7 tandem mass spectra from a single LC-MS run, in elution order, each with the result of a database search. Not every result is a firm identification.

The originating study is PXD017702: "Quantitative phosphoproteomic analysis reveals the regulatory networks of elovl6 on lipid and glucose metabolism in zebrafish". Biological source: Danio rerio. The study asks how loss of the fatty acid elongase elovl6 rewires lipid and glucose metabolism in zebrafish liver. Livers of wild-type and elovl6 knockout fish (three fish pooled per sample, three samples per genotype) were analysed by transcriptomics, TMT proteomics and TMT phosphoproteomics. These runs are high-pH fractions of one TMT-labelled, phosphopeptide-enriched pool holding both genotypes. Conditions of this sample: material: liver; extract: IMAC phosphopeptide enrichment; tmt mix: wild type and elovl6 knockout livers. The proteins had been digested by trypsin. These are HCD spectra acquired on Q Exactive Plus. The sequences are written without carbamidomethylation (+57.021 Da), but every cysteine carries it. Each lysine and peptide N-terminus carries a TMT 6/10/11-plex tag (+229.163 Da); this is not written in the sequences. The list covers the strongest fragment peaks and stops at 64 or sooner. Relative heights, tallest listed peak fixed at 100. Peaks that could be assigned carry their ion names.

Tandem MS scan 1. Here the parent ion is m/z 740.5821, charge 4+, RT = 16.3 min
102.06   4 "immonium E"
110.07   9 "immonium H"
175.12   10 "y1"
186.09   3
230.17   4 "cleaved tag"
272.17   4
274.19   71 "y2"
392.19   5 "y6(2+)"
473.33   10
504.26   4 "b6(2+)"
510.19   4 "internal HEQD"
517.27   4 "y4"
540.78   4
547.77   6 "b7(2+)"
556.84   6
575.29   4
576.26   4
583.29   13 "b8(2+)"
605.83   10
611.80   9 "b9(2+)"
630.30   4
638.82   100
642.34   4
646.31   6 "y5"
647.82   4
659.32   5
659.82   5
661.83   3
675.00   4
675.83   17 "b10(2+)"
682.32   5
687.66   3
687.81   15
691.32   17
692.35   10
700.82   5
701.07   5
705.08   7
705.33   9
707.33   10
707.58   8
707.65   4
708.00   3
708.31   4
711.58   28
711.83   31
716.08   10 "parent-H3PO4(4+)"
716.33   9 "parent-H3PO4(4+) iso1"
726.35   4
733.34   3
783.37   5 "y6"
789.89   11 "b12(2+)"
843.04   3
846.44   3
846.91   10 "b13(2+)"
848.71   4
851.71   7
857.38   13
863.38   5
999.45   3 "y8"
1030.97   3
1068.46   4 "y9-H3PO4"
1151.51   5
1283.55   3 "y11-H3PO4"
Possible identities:
  REQYSNSAGQEVNTS[Phospho]SEHEQDVR, 0.80
  REQYSNSAGQEVNTSS[Phospho]EHEQDVR, 0.15
  REQYSNSAGQEVNT[Phospho]SSEHEQDVR, 0.05
Positional isomers that this scan does not fully resolve.

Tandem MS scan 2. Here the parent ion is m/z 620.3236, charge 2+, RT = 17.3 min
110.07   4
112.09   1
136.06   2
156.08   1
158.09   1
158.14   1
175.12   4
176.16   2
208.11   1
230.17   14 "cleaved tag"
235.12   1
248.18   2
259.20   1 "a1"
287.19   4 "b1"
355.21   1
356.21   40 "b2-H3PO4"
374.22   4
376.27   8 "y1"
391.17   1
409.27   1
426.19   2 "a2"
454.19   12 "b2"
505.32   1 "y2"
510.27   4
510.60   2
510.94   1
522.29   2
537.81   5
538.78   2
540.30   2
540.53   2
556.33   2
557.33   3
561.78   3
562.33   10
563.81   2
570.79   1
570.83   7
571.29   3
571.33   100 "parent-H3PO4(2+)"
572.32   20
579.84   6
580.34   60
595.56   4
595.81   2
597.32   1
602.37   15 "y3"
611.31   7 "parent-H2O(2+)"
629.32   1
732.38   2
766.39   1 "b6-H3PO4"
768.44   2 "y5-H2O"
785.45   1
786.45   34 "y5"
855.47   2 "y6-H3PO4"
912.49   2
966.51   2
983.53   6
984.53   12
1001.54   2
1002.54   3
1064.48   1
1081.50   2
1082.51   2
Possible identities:
  GS[Phospho]PSPEK, 0.98

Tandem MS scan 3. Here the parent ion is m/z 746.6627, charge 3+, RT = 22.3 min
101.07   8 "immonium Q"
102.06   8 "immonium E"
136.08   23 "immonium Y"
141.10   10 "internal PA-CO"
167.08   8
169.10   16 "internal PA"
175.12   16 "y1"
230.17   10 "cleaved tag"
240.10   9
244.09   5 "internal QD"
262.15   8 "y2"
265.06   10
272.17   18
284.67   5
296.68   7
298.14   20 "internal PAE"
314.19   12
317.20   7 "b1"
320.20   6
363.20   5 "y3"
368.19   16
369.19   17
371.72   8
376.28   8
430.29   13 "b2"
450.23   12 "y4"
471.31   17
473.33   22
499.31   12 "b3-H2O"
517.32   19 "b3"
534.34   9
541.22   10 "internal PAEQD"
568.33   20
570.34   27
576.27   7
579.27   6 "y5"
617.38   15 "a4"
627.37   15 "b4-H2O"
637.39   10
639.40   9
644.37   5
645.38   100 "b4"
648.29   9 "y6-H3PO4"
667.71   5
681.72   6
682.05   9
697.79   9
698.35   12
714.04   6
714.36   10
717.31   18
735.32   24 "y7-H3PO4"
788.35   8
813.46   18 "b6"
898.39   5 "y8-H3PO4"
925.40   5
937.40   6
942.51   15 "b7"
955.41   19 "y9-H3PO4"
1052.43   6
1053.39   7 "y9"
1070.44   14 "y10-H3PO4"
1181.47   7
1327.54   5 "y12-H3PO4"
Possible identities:
  SLSQPAEQDGYSS[Phospho]ESTSR, 0.90
  SLSQPAEQDGYS[Phospho]SESTSR, 0.05
Positional isomers that this scan does not fully resolve.

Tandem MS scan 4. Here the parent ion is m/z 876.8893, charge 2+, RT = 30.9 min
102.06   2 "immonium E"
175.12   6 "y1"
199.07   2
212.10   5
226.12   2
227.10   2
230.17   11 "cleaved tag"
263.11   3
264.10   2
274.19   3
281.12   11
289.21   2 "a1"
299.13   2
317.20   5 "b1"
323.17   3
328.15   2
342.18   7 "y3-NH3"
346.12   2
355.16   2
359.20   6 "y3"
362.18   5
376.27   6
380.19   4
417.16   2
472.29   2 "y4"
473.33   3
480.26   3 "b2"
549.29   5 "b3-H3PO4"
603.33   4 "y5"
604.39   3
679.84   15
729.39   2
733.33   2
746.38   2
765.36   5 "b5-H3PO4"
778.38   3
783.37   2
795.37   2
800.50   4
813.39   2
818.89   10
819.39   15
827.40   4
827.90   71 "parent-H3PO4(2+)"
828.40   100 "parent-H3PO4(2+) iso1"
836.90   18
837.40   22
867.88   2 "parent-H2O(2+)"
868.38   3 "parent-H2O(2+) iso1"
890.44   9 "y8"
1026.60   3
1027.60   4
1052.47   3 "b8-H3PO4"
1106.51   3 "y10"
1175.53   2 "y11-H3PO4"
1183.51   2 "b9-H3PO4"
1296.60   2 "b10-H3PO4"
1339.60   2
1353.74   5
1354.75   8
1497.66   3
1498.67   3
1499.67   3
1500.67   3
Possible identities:
  SYS[Phospho]TDSAEMLPSR, 0.98

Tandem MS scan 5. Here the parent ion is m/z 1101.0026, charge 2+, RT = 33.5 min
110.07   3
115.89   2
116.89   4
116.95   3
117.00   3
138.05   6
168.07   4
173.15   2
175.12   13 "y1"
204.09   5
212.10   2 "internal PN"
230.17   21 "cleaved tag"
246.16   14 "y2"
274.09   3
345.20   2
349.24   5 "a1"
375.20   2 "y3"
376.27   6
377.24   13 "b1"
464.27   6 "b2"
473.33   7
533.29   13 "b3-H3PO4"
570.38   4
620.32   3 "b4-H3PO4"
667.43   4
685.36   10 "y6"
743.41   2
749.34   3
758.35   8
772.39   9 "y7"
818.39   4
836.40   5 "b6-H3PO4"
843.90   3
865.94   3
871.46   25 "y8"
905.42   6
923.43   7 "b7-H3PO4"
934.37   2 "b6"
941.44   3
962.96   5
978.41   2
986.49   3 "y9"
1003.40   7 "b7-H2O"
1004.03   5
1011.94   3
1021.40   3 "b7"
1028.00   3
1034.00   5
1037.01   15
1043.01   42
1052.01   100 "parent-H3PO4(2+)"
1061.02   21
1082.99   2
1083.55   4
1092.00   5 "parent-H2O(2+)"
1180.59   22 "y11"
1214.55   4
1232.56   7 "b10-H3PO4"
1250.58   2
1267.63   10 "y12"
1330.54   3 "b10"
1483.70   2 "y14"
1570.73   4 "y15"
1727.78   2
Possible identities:
  FSS[Phospho]SSESPPDVSPNVEAR, 0.95

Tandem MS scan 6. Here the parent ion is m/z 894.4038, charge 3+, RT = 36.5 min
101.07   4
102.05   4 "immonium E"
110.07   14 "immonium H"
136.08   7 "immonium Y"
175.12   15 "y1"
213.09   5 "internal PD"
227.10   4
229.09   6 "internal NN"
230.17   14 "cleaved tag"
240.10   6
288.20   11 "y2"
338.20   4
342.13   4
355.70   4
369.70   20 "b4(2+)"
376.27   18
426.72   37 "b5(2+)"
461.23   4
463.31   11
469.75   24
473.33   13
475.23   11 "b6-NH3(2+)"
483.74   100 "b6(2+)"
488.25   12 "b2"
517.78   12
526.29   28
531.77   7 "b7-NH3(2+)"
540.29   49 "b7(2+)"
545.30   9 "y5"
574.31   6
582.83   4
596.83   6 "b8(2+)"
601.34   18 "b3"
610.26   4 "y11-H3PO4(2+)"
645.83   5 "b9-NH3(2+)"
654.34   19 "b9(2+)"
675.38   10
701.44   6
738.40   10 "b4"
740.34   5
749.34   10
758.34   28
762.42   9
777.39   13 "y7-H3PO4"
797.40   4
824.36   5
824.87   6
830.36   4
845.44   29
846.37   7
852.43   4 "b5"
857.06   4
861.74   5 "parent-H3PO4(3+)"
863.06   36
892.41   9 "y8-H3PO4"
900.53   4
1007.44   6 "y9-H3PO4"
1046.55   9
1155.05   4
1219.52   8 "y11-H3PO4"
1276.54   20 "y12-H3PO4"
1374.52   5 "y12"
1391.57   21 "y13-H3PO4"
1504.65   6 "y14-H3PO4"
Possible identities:
  EEIHNNLIDGPDDDYS[Phospho]GAELR, 0.99

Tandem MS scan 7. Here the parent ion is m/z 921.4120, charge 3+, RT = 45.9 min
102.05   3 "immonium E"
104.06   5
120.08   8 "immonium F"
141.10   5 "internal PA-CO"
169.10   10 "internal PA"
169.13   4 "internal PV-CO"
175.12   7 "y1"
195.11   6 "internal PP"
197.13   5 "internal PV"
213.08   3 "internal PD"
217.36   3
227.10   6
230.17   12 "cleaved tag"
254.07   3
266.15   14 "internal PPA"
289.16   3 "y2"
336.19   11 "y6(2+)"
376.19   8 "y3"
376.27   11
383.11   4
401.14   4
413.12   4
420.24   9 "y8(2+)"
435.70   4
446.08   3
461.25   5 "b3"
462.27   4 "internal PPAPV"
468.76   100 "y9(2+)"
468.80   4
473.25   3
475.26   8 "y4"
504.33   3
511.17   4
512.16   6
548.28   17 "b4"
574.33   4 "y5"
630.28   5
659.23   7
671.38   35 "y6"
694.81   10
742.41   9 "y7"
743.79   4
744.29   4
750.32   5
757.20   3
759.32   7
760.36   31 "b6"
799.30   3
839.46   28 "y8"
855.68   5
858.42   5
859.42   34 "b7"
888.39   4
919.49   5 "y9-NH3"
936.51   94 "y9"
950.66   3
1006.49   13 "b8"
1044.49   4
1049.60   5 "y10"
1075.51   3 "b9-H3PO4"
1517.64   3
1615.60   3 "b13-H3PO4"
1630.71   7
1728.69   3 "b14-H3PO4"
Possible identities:
  SSGSPDVFS[Phospho]S[Phospho]DEELPPAPVVSNR, 0.99